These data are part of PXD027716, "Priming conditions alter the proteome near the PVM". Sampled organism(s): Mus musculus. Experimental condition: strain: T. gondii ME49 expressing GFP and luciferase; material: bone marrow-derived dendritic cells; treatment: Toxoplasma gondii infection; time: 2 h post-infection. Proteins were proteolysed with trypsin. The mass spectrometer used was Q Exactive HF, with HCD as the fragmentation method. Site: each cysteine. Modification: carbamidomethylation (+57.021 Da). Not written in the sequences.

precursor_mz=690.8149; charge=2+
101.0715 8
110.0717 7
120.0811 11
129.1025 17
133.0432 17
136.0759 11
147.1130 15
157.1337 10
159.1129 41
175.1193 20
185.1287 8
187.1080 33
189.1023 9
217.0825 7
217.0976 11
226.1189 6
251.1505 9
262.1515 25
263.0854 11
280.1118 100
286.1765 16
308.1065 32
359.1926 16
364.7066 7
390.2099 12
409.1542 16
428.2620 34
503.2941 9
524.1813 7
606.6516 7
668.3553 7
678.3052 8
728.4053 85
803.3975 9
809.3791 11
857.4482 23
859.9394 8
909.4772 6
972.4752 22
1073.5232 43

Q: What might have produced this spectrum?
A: CFTDEPQLQSR (firm)

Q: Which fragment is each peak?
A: {"101.0715": "imm Q", "120.0811": "imm F", "133.0432": "a1", "175.1193": "y1", "217.0825": "int(TD)", "226.1189": "int(PQ)", "262.1515": "y2", "280.1118": "a2", "308.1065": "b2", "364.7066": "y6 2+", "390.2099": "y3", "409.1542": "b3", "503.2941": "y4", "524.1813": "b4", "728.4053": "y6", "857.4482": "y7", "972.4752": "y8", "1073.5232": "y9"}